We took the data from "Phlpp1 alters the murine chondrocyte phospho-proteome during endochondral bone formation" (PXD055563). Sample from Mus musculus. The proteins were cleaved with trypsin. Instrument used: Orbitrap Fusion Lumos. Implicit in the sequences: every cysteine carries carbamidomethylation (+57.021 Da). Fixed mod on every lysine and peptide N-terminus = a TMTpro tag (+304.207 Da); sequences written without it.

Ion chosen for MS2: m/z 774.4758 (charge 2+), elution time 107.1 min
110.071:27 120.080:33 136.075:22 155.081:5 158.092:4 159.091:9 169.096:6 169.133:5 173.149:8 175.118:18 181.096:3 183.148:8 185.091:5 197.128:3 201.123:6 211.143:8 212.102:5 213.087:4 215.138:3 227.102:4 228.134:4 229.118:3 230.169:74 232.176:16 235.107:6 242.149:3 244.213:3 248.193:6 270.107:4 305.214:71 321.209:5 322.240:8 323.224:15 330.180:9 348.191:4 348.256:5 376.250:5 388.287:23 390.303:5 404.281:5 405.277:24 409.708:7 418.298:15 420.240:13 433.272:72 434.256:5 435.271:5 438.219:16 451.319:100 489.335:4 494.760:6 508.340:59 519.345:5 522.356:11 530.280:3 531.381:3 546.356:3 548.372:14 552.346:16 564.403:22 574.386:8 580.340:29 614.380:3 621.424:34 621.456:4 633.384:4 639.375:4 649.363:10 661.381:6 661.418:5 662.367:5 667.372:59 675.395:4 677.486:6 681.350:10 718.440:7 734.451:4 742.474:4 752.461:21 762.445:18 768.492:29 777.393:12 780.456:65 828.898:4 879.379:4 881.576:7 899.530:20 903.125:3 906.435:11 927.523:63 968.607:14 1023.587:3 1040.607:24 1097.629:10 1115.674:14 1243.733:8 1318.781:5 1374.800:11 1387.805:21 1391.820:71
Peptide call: QFSLFLGK
Confidence: confident
Competing matches: nothing close
Theoretical neutral mass: 1546.9368 Da | Mass error: +0.1 ppm | Matched intensity: 55% | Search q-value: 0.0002 | Source protein: Glutathione S-transferase Mu 5 (Gstm5, P48774) | Location: 140-147 | Species: Mus musculus | Observed mass: 1546.937 Da
Matched peaks:
120.080	imm. F
201.123	internal-SL
235.107	internal-FS
305.214	tag ion
330.180	internal-FSL-18
348.191	internal-FSL
405.277	a1
433.272	b1
451.319	y1
508.340	y2
552.346	a2
580.340	b2
621.424	y3
639.375	a3
649.363	b3-18
667.372	b3
752.461	a4
762.445	b4-18
768.492	y4
780.456	b4
881.576	y5
899.530	a5
927.523	b5
968.607	y6
1023.587	b6-17
1040.607	b6
1097.629	b7
1115.674	y7